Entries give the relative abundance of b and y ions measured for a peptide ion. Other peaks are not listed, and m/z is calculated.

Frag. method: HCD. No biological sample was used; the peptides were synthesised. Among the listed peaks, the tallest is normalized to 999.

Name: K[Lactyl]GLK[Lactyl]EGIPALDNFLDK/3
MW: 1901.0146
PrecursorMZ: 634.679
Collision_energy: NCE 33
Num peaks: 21
147.113 242 y1
258.145 149 b2
262.140 186 y2
286.176 31 b4++
350.697 66 b5++
371.229 393 b3
375.224 95 y3
376.185 52 y6++
379.208 93 b6++
516.772 999 y9++
522.292 91 y4
571.345 209 b4
633.851 326 b11++
636.335 218 y5
700.388 125 b5
751.362 324 y6
757.409 529 b6
864.446 639 y7
870.493 158 b7
935.483 587 y8
1032.536 787 y9

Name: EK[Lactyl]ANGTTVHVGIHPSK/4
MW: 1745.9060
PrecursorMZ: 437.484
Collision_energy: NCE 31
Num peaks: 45
147.113 180 y1
166.102 142 y3++
201.105 3 b3++
234.145 230 y2
234.632 69 y4++
286.637 6 b5++
291.174 5 y5++
292.168 192 y8+++
319.685 61 y6++
325.191 55 y9+++
330.166 184 b2
331.198 999 y3
337.161 10 b6++
358.873 39 y10+++
369.219 104 y7++
370.524 9 b10+++
392.556 39 y11+++
411.563 51 y12+++
427.226 11 b12+++
437.748 823 y8++
449.577 38 y13+++
468.257 162 y4
487.283 230 y9++
505.749 1 b9++
515.246 10 b4
537.806 532 y10++
539.962 2 y15+++
572.267 29 b5
581.341 22 y5
583.794 55 b11++
588.330 124 y11++
616.841 447 y12++
638.362 389 y6
673.315 22 b6
673.862 135 y13++
708.865 13 b13++
709.381 4 y14++
737.430 217 y7
774.363 7 b7
809.439 3 y15++
873.431 2 b8
874.489 155 y8
973.558 11 y9
1074.605 11 y10
1166.580 5 b11

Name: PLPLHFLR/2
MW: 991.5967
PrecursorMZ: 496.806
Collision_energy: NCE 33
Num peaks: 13
175.119 193 y1
211.144 221 b2
286.669 318 y4++
288.203 33 y2
308.197 14 b3
343.211 60 y5++
391.737 349 y6++
435.271 150 y3
448.279 33 y7++
572.330 330 y4
685.414 117 y5
782.467 999 y6
895.551 40 y7

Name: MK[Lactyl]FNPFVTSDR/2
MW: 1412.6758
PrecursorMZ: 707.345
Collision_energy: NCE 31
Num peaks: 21
175.119 288 y1
290.146 77 y2
332.164 999 b2
345.668 9 b5++
377.178 94 y3
411.211 109 y7++
468.736 4 b7++
478.226 323 y4
479.232 320 b3
577.294 175 y5
593.275 29 b4
620.289 1 b10++
641.825 13 y10++
724.362 68 y6
821.415 924 y7
837.396 20 b6
935.458 425 y8
936.465 222 b7
1037.512 13 b8
1082.526 841 y9
1282.643 53 y10

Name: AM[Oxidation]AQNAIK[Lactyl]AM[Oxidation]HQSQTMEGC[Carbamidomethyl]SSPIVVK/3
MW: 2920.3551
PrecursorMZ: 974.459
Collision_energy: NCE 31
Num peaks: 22
147.113 724 y1
173.128 341 y3++
219.080 999 b2
246.181 232 y2
290.117 576 b3
345.250 576 y3
418.175 203 b4
458.334 40 y4
532.218 197 b5
555.386 458 y5
603.255 386 b6
642.419 13 y6
716.340 141 b7
825.895 36 y15++
916.456 130 b8
967.942 94 y17++
987.493 56 b9
988.437 27 b17++
1003.461 390 y18++
1075.545 111 y10
1289.064 15 b23++
1352.149 201 y24++

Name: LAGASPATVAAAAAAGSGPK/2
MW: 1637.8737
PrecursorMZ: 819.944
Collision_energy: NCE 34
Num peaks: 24
147.113 84 y1
185.128 145 b2
242.150 364 b3
244.166 110 y2
301.187 124 y3
313.187 75 b4
388.219 84 y4
400.219 81 b5
445.241 179 y5
497.272 33 b6
516.278 175 y6
568.309 28 b7
587.315 229 y7
620.338 42 y15++
658.352 259 y8
729.389 346 y9
800.426 509 y10
871.463 881 y11
970.532 373 y12
1071.579 369 y13
1142.616 172 y14
1239.669 999 y15
1326.701 230 y16
1454.760 44 y18

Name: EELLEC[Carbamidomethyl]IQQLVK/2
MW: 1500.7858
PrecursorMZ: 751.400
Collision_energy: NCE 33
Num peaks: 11
147.113 422 y1
246.181 122 y2
259.092 999 b2
359.265 84 y3
372.177 413 b3
485.261 78 b4
487.324 72 y4
615.382 185 y5
728.466 94 y6
888.497 230 y7
1017.540 267 y8

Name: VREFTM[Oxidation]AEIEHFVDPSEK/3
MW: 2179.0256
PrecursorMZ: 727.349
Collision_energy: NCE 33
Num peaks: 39
147.113 146 y1
256.177 14 b2
276.155 90 y2
363.187 97 y3
385.219 13 b3
390.689 28 b6++
426.208 22 b7++
460.240 999 y4
479.735 88 y8++
490.729 40 b8++
532.288 20 b4
544.256 14 y9++
547.271 13 b9++
575.267 54 y5
600.798 18 y10++
611.792 6 b10++
633.336 27 b5
665.320 10 y11++
674.336 76 y6
680.322 208 b11++
700.838 7 y12++
753.856 109 b12++
780.371 48 b6
803.390 54 b13++
821.404 173 y7
851.408 57 b7
860.904 388 b14++
898.414 8 y15++
909.430 9 b15++
952.946 12 b16++
958.463 108 y8
980.451 175 b8
1017.467 18 b17++
1087.505 60 y9
1093.535 77 b9
1200.589 26 y10
1222.577 259 b10
1329.632 8 y11
1359.636 16 b11

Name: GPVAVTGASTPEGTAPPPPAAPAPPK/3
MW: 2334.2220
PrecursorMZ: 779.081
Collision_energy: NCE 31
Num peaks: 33
147.113 175 y1
155.081 256 b2
171.113 9 y3++
244.166 176 y2
254.150 200 b3
325.187 187 b4
326.195 40 y7++
341.218 538 y3
374.721 173 y8++
412.255 9 y4
423.248 475 y9++
424.255 300 b5
471.774 579 y10++
509.308 104 y5
520.300 996 y11++
525.303 106 b6
580.345 36 y6
582.325 43 b7
651.382 62 y7
653.362 135 b8
699.375 342 y15++
740.394 53 b9
748.435 191 y8
798.425 30 y17++
841.441 93 b10
845.488 504 y9
877.460 6 y19++
942.541 505 y10
1039.594 999 y11
1067.537 22 b12
1225.606 60 b14
1268.700 35 y14
1494.795 19 y16

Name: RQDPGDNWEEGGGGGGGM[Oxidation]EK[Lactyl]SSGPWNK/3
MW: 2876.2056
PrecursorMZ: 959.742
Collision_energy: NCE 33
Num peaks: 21
147.113 139 y1
261.156 271 y2
285.167 85 b2
400.194 999 b3
544.288 174 y4
601.309 280 y5
614.255 70 b10++
669.295 279 b6
688.341 329 y6
775.373 395 y7
783.338 380 b7
969.417 186 b8
975.489 145 y8
1098.460 239 b9
1104.532 99 y9
1227.503 182 b10
1284.524 86 b11
1308.589 63 y11
1341.545 102 b12
1398.567 74 b13
1455.588 112 b14